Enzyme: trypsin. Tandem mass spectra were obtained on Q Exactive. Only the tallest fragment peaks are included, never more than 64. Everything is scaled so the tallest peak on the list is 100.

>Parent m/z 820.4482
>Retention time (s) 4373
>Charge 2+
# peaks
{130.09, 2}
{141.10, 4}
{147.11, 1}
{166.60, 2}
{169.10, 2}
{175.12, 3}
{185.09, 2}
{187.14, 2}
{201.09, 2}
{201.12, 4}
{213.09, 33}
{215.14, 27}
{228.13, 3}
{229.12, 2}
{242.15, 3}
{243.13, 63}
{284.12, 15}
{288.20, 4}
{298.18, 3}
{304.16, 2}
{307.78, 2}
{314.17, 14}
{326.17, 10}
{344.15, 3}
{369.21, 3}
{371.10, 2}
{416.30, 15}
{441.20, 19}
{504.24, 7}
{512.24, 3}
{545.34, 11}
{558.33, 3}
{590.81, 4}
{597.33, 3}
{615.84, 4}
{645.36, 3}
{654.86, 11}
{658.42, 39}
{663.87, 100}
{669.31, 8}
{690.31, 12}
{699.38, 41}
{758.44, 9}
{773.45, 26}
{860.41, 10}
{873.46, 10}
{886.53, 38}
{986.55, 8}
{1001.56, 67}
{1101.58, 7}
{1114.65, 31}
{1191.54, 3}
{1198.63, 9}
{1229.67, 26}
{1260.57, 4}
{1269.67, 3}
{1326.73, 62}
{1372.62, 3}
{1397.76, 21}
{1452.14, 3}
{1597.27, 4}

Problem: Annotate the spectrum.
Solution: y1-NH3 = 130.09 | int AP-CO = 141.10 | y1 = 147.11 | int AP = 169.10 | int PD-CO = 185.09 | int EA = 201.09 | int DI-CO = 201.12 | int PD = 213.09 | a2 = 215.14 | int DI = 229.12 | b2 = 243.13 | int APD = 284.12 | b3 = 314.17 | int PDI = 326.17 | int DID = 344.15 | y3 = 416.30 | int PDID = 441.20 | y4 = 545.34 | y11-H2O^2 = 654.86 | y5 = 658.42 | y11^2 = 663.87 | int PDIDLD = 669.31 | y12^2 = 699.38 | y6 = 773.45 | y7 = 886.53 | y8 = 1001.56 | y9 = 1114.65 | y10 = 1229.67 | y11 = 1326.73 | y12 = 1397.76

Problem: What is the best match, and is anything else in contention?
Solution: LEAPDIDLDLELRK
Reliability: near certain

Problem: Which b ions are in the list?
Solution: b2 and b3.